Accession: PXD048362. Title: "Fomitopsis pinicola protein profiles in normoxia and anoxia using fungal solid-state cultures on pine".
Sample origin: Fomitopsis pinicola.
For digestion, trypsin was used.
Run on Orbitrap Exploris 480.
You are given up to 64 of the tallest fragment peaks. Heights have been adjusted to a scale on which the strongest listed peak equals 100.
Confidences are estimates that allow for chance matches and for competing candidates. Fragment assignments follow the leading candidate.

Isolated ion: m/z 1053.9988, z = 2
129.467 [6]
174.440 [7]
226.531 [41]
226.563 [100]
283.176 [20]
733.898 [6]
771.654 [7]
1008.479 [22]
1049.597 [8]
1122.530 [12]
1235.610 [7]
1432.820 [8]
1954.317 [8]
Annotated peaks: 1008.48: y10+ | 1122.53: y11+ +N | 1235.61: y12+ +L | 283.18: y3-H2O+
Shortlist:
1. [-17.0265]-QYPGKWELNPGDGAFYGPK (60%)
Observed mass: 2105.983 Da